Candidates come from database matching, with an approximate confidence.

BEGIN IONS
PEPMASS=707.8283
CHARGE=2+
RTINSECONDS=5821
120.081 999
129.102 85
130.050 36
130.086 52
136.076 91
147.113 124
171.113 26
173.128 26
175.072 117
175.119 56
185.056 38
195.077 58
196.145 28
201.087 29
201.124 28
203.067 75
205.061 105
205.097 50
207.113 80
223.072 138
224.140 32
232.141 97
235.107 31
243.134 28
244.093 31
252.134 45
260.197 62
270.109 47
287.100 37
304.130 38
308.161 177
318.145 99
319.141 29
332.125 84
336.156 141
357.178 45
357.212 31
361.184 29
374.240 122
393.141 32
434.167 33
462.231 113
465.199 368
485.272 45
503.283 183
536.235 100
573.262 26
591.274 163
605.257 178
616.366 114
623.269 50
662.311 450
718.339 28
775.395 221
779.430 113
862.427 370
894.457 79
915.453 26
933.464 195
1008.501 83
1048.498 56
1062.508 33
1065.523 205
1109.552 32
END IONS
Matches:
* DSFGNDYIENLK [high]
Modified residues: none | Precursor mass error: +0.6 ppm | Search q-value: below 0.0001 | Protein: Ribokinase (RBKS, Q9H477) | Location: 78-89 | Organism: Homo sapiens | Residues the ladder does not order: D1-S2
Fragment ions: 120.08 -> immonium F, 129.10 -> y1-H2O+, 130.09 -> y1-NH3+, 136.08 -> immonium Y, 147.11 -> y1+, 175.07 -> a2+, 185.06 -> b2-H2O+, 203.07 -> b2+, 260.20 -> y2+, 287.10 -> internal GND, 319.14 -> internal FGN, 332.13 -> b3-H2O+, 357.18 -> internal IEN, 357.21 -> y3-NH3+, 374.24 -> y3+, 393.14 -> internal NDY, 434.17 -> internal FGND, 485.27 -> y4-H2O+, 503.28 -> y4+, 616.37 -> y5+, 779.43 -> y6+, 894.46 -> y7+, 1008.50 -> y8+, 1048.50 -> y9-NH3+, 1065.52 -> y9+

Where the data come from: The sample is from Homo sapiens. The sample: strain: MOLM-14; material: cells; genotype: NRAS G12C; extract: multiplexed kinase inhibitor bead enrichment. The digest was prepared with trypsin. The mass spectrometer used was Q Exactive HF, with HCD as the fragmentation method.